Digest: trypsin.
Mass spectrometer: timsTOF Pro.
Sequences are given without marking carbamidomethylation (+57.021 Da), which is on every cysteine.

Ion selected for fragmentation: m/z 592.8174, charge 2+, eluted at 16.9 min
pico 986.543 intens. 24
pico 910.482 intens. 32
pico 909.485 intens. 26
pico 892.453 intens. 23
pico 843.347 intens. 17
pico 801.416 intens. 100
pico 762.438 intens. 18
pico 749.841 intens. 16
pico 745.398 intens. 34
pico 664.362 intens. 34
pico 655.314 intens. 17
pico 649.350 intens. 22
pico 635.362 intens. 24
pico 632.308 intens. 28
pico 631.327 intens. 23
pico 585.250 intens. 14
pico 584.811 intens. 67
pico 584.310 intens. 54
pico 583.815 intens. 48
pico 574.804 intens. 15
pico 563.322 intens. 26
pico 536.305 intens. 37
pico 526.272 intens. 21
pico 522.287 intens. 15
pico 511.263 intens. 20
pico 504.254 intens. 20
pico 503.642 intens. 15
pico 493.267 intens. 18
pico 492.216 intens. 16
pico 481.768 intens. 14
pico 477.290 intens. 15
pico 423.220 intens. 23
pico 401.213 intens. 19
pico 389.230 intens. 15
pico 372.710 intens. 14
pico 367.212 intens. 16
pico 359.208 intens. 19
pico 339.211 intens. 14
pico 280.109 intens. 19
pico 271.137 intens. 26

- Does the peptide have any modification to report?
  None.

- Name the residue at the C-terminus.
  That is lysine (K).

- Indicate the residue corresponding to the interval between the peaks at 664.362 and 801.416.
  The residue matching the gap of 137.054 is histidine (H), residue mass 137.059.

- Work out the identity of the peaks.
  y3: 423.22
y4: 536.31
y5: 664.36
y6: 801.42
y6^2+: 401.21
y8^2+: 493.27
b3: 271.14
b8: 909.49
b5-NH3: 504.25
b6-H2O: 631.33
b6-NH3: 632.31
b7-NH3: 745.40
b7-H2O^2+: 372.71
b8-NH3: 892.45
b9-NH3^2+: 511.26
prec-H2O^2+: 583.82
prec-NH3^2+: 584.31
int. HQLF: 526.27
prec-NH3^2+ isotope: 584.81

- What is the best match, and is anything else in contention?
  QAALHQLFEK
ID confidence: 99%
Also possible: none in contention

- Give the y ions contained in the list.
  y3, y4, y5, y6 and y8.

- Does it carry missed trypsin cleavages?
  There are none.

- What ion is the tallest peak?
  m/z 801.416 is due to y6, that is, the last 6 residues (HQLFEK), charge 1+.

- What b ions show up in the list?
  b3 and b8.